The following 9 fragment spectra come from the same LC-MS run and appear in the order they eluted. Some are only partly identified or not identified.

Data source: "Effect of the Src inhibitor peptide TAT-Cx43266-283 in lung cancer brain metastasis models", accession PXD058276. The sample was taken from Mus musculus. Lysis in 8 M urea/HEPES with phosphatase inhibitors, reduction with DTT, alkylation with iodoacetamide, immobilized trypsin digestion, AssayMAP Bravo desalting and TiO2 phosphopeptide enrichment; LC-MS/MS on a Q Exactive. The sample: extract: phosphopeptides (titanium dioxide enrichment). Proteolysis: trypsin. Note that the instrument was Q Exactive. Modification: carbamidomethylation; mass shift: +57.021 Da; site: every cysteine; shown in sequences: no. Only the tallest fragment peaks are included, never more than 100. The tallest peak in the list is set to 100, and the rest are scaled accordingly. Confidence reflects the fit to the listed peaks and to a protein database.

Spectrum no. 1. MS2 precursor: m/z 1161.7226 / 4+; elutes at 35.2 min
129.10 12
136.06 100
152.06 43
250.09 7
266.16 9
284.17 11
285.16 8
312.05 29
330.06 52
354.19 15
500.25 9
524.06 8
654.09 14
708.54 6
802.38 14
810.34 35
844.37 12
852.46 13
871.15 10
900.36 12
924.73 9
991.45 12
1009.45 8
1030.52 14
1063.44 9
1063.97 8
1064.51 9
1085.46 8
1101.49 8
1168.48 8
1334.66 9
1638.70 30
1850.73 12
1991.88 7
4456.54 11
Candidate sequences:
  RQS[Phospho]GLYDGQTHQTVTNCAQDRES[Phospho]PDGSYTEEQSQESEHK at M+1: toss-up
  RQS[Phospho]GLYDGQT[Phospho]HQTVTNCAQDRESPDGSYTEEQSQESEHK at M+1: long shot
  RQS[Phospho]GLYDGQTHQT[Phospho]VTNCAQDRESPDGSYTEEQSQESEHK at M+1: long shot
  RQS[Phospho]GLYDGQTHQTVT[Phospho]NCAQDRESPDGSYTEEQSQESEHK at M+1: long shot
Observed mass: 4642.861 Da (M+1 peak)
Labelled peaks, taking the likeliest candidate: 284.17 y2; 500.25 y4; 844.37 y7; 1101.49 y9; 1638.70 y14; 1850.73 y16; 285.16 b2; 900.36 b7; 1085.46 b9; 129.10 y1-H2O; 266.16 y2-H2O; 354.19 b3-H3PO4; 802.38 b7-H3PO4; 1168.48 b10-H2O

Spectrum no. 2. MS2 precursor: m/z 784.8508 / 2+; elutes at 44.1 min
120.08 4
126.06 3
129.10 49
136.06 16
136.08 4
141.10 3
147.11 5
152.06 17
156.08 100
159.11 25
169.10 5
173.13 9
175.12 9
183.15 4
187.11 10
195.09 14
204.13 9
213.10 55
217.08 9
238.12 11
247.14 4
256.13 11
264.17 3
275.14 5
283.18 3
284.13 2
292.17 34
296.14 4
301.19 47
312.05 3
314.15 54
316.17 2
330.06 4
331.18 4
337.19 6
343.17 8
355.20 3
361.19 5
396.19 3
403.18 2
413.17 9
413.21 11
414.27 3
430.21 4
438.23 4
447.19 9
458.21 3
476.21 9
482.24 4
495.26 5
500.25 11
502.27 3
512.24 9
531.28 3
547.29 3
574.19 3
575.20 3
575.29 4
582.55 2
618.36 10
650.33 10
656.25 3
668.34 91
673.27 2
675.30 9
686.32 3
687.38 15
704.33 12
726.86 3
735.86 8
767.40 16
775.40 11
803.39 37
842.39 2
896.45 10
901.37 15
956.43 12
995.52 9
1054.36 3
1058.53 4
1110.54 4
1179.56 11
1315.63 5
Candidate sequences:
  KYS[Phospho]DVEVPASVTGH: near certain
Mods: phosphorylation on S3
Chemical formula: C65H102N17O26P
Precursor mass error: -3.1 ppm
Explained intensity: 62%
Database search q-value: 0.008
Observed mass: 1567.687 Da
Order not fixed by the main ion series: K1-Y2, P8-A9
Labelled peaks: 156.08 y1; 213.10 y2; 314.15 y3; 413.21 y4; 500.25 y5; 668.34 y7; 767.40 y8; 896.45 y9; 995.52 y10; 1110.54 y11; 292.17 b2; 574.19 b4; 901.37 b7; 195.09 y2-H2O; 296.14 y3-H2O; 482.24 y5-H2O; 650.33 y7-H2O; 1179.56 y12-H3PO4; 275.14 b2-NH3; 361.19 b3-H3PO4; 476.21 b4-H3PO4; 575.29 b5-H3PO4; 704.33 b6-H3PO4; 803.39 b7-H3PO4; 264.17 a2; 735.86 precursor-H3PO4++; 141.10 internal PA-CO; 159.11 internal SV-CO; 169.10 internal PA; 187.11 internal SV; 238.12 internal PAS-H2O; 256.13 internal PAS; 355.20 internal VPAS; 136.08 imm. Y

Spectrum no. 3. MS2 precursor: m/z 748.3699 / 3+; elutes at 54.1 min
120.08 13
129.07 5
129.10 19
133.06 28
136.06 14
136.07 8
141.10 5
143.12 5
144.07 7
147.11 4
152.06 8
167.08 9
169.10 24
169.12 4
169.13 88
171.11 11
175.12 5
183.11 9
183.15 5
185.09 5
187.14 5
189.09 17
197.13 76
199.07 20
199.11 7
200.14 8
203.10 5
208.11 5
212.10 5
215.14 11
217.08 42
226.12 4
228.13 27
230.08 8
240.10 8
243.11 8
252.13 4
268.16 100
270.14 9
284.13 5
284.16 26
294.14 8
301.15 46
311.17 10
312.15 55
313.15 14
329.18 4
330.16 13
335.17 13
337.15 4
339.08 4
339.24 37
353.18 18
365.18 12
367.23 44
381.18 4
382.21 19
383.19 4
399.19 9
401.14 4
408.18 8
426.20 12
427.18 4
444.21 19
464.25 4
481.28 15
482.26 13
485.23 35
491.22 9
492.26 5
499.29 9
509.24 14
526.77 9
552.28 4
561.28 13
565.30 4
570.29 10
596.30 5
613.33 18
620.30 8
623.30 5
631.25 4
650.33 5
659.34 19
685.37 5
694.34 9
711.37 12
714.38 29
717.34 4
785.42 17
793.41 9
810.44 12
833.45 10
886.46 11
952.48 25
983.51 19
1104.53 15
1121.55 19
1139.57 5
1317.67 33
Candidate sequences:
  DTLNPVAVPVSS[Phospho]PTATKPSPAN: very likely
  DTLNPVAVPVS[Phospho]SPTATKPSPAN: long shot
Mods: phosphorylation on S12
Chemical formula: C94H156N25O36P
Precursor mass error: -0.2 ppm
Explained intensity: 48%
Observed mass: 2242.088 Da
Order not fixed by the main ion series: D1-T2, P5-A7, P9-S12, P18-S19, P20-A21
Labelled peaks, taking the likeliest candidate: 133.06 y1; 301.15 y3; 485.23 y5; 613.33 y6; 714.38 y7; 785.42 y8; 886.46 y9; 983.51 y10; 492.26 y10++; 717.34 y14++; 217.08 b2; 330.16 b3; 444.21 b4; 711.37 b7; 810.44 b8; 284.13 y3-NH3; 596.30 y6-NH3; 526.77 y11-H3PO4++; 1139.57 y12-H3PO4; 570.29 y12-H3PO4++; 199.07 b2-H2O; 312.15 b3-H2O; 426.20 b4-H2O; 427.18 b4-NH3; 623.30 b6-NH3; 694.34 b7-NH3; 793.41 b8-NH3; 189.09 a2; 252.13 internal PTA-H2O; 268.16 internal PVA; 270.14 internal PTA; 284.16 internal PVS; 311.17 internal NPV; 329.18 internal TLN; 353.18 internal PSPA; 367.23 internal PVAV; 382.21 internal NPVA; 499.29 internal PTATK

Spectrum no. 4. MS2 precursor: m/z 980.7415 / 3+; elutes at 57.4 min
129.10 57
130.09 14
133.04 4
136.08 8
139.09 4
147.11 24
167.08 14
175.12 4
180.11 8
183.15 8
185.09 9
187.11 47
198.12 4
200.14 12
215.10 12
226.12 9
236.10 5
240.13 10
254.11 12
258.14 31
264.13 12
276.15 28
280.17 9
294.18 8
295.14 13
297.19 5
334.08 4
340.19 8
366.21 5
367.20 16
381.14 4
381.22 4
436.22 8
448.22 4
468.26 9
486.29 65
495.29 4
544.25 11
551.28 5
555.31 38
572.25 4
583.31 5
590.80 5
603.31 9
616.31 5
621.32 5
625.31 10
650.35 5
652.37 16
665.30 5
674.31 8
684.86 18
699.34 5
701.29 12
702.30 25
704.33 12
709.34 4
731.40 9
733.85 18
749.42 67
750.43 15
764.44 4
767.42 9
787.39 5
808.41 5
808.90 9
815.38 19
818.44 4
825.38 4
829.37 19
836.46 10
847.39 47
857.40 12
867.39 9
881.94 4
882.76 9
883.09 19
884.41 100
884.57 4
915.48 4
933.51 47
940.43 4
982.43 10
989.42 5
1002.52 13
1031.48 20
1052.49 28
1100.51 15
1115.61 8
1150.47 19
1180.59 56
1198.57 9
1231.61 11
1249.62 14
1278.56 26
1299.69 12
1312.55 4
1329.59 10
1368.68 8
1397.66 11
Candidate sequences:
  DVSDERLS[Phospho]PAKS[Phospho]PSLS[Phospho]PSPPS[Phospho]PIEK: very likely
Mods: phosphorylation on S8, phosphorylation on S12, phosphorylation on S16 and phosphorylation on S21
Chemical formula: C113H190N30O53P4
Precursor mass error: -0.6 ppm
Explained intensity: 64%
Observed mass: 2939.203 Da
Order not fixed by the main ion series: D1-V2, S3-R6, S8-A10, S12-S16, P17-S18, P19-S21, P22-I23
Labelled peaks: 147.11 y1; 276.15 y2; 486.29 y4; 847.39 y7; 1031.48 y9; 215.10 b2; 702.30 b6; 815.38 b7; 1150.47 b10; 1278.56 b11; 129.10 y1-H2O; 130.09 y1-NH3; 258.14 y2-H2O; 555.31 y5-H3PO4; 652.37 y6-H3PO4; 749.42 y7-H3PO4; 829.37 y7-H2O; 836.46 y8-H3PO4; 933.51 y9-H3PO4; 1100.51 y10-H3PO4; 1397.66 y13-H3PO4; 699.34 y13-H3PO4++; 884.41 b8-H3PO4; 1052.49 b10-H3PO4; 1180.59 b11-H3PO4; 590.80 b11-H3PO4++; 187.11 a2; 674.31 a6; 787.39 a7; 167.08 internal PS-H2O; 185.09 internal PS; 200.14 internal AK; 297.19 internal PAK; 340.19 internal PIE; 572.25 internal PPS[Phospho]PI; 701.29 internal PPS[Phospho]PIE

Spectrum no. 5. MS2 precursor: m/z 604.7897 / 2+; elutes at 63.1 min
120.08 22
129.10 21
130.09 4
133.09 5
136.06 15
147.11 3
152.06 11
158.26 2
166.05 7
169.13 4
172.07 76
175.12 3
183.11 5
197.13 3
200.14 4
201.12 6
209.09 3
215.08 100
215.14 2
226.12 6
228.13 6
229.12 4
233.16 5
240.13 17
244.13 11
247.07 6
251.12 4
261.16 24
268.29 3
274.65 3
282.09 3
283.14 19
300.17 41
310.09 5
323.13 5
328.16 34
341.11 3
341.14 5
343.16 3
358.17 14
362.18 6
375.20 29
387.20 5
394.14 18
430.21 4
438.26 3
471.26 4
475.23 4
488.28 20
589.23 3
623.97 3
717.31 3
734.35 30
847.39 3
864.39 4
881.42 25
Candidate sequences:
  [Carbamyl]-GNLFMDINNK: very likely
Mods: carbamylation on the N-terminus
Chemical formula: C51H81N15O17S
Precursor mass error: -0.6 ppm
Explained intensity: 64%
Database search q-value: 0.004
Observed mass: 1207.565 Da
Order not fixed by the main ion series: G1-N2, M5-D6
Labelled peaks: 147.11 y1; 261.16 y2; 375.20 y3; 488.28 y4; 734.35 y6; 881.42 y7; 215.08 b2; 328.16 b3; 475.23 b4; 129.10 y1-H2O; 130.09 y1-NH3; 244.13 y2-NH3; 358.17 y3-NH3; 471.26 y4-NH3; 864.39 y7-NH3; 300.17 a3; 200.14 internal NL-CO; 201.12 internal DI-CO; 228.13 internal NL; 229.12 internal DI; 247.07 internal MD; 343.16 internal DIN; 394.14 internal FMD; 120.08 imm. F

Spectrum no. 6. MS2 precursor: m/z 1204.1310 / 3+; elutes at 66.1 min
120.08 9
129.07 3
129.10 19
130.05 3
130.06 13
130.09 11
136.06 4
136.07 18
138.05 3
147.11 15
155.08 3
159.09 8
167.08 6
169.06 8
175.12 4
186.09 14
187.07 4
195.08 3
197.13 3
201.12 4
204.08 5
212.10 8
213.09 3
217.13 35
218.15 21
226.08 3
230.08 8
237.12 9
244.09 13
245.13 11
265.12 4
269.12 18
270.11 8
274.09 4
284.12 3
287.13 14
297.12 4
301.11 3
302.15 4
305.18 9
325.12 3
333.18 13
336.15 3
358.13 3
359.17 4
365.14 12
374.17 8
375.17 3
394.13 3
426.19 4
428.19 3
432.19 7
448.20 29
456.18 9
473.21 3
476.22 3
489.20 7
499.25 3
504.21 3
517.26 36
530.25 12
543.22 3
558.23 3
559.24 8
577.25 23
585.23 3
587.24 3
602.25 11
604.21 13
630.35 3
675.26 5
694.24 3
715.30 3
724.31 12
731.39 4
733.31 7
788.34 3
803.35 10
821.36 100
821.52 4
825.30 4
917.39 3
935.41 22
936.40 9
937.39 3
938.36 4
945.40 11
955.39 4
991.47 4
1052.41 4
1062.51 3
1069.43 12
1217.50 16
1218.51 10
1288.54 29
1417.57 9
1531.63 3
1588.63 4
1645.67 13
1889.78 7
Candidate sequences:
  NSYWQCS[Phospho]ECDQAGSSDMEAEMAMETLPDGTK at M+2: toss-up
  NSYWQCSECDQAGSS[Phospho]DMEAEMAMETLPDGTK at M+2: long shot
  NSYWQCSECDQAGS[Phospho]SDMEAEMAMETLPDGTK at M+2: long shot
Observed mass: 3609.371 Da (M+2 peak)
Labelled peaks, taking the likeliest candidate: 147.11 y1; 305.18 y3; 517.26 y5; 630.35 y6; 731.39 y7; 991.47 y9; 1062.51 y10; 365.14 b3; 129.10 y1-H2O; 130.09 y1-NH3; 499.25 y5-H2O; 136.07 imm. Y; 159.09 imm. W

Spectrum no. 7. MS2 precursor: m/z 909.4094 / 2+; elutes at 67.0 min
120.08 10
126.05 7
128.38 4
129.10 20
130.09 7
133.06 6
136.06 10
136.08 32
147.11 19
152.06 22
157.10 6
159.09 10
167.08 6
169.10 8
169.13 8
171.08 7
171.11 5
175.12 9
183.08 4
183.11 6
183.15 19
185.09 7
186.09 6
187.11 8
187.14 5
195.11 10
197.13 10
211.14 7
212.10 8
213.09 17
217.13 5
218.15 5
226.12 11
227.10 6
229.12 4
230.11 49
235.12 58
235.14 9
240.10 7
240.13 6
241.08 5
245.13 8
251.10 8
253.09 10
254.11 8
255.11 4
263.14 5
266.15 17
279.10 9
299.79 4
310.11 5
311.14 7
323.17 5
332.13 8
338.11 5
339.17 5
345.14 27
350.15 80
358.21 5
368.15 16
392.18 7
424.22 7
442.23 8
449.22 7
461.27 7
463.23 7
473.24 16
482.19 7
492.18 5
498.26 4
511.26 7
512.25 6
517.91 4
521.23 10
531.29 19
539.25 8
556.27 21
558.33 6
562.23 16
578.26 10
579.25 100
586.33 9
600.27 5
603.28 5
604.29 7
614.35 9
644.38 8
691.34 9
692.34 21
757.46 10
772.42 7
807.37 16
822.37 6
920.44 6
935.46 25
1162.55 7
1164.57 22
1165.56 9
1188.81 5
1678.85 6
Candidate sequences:
  IGS[Phospho]TTNPFLDIPHDPN: likely
  IGSTT[Phospho]NPFLDIPHDPN: long shot
  IGST[Phospho]TNPFLDIPHDPN: long shot
Observed mass: 1816.804 Da
Labelled peaks, taking the likeliest candidate: 133.06 y1; 230.11 y2; 345.14 y3; 482.19 y4; 579.25 y5; 692.34 y6; 807.37 y7; 920.44 y8; 1164.57 y10; 171.11 b2; 338.11 b3; 212.10 y2-H2O; 213.09 y2-NH3; 562.23 y5-NH3; 240.13 b3-H3PO4; 442.23 b5-H3PO4; 556.27 b6-H3PO4; 350.15 internal PHD; 463.23 internal DIPH; 473.24 internal PFLD; 120.08 imm. F

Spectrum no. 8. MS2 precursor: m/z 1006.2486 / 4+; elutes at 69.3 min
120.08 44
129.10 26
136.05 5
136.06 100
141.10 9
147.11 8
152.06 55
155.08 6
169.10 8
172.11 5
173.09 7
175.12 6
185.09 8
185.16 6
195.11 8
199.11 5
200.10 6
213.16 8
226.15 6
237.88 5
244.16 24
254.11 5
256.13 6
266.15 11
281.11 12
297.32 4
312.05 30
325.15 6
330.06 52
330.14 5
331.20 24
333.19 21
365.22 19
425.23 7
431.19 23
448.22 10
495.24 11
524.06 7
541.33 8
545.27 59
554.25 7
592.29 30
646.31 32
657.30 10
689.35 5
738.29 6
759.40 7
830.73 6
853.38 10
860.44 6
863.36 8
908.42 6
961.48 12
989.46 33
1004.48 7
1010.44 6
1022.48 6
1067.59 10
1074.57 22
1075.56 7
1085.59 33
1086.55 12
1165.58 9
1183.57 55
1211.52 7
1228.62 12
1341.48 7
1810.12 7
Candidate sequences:
  QAFTPSSTM[Oxidation]MEVFLQEKPPAVATSTAAPPPPSS[Phospho]PLPSK at M+1: long shot
  QAFTPSSTM[Oxidation]MEVFLQEKPPAVATSTAAPPPPS[Phospho]SPLPSK at M+1: long shot
  QAFTPSSTMM[Oxidation]EVFLQEKPPAVATSTAAPPPPS[Phospho]SPLPSK at M+1: long shot
Observed mass: 4020.965 Da (M+1 peak)
Labelled peaks, taking the likeliest candidate: 147.11 y1; 331.20 y3; 541.33 y5; 989.46 y9; 495.24 y9++; 1183.57 y11; 592.29 y11++; 200.10 b2; 448.22 b4; 545.27 b5; 129.10 y1-H2O; 1085.59 y11-H3PO4; 330.14 b3-NH3; 431.19 b4-NH3; 172.11 a2; 266.15 internal PPA; 365.22 internal PPAV; 120.08 imm. F

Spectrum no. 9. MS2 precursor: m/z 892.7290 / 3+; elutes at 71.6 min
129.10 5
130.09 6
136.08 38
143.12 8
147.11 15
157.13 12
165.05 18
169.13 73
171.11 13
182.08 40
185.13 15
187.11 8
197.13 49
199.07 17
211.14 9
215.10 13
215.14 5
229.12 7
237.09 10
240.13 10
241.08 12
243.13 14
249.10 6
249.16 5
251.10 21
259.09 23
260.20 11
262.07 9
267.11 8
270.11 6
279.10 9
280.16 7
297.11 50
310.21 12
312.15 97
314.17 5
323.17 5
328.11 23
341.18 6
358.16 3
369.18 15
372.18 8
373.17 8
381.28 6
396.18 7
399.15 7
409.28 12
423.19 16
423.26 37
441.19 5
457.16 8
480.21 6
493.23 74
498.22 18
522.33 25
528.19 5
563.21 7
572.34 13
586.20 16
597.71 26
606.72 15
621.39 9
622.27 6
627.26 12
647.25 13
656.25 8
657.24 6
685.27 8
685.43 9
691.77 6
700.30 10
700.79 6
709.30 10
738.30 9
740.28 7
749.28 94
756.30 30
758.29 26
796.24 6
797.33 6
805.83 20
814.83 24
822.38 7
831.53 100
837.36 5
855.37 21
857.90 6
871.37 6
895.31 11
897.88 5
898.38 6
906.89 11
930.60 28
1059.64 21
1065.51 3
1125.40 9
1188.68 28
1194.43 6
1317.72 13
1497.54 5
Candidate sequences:
  EHS[Phospho]NEHVTESVADLLALEEPVDY: near certain
Mods: phosphorylation on S3
Chemical formula: C112H171N28O46P
Precursor mass error: +0.4 ppm
Explained intensity: 40%
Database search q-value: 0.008
Observed mass: 2675.165 Da
Order not fixed by the main ion series: E1-H2, S3-V7, T8-A12, L17-E18
Labelled peaks: 182.08 y1; 297.11 y2; 396.18 y3; 493.23 y4; 622.27 y5; 267.11 b2; 457.16 b7++; 700.79 b12++; 758.29 b13++; 814.83 b14++; 871.37 b15++; 906.89 b16++; 279.10 y2-H2O; 249.10 b2-H2O; 796.24 b6-H2O; 895.31 b7-H2O; 1125.40 b9-H2O; 563.21 b9-H2O++; 606.72 b10-H2O++; 656.25 b11-H2O++; 691.77 b12-H2O++; 1497.54 b13-H2O; 709.30 b13-H3PO4++; 749.28 b13-H2O++; 805.83 b14-H2O++; 822.38 b15-H3PO4++; 857.90 b16-H3PO4++; 897.88 b16-H2O++; 898.38 b16-NH3++; 312.15 internal PVD; 314.17 internal ALE; 372.18 internal LEE; 373.17 internal SVAD; 441.19 internal EPVD; 136.08 imm. Y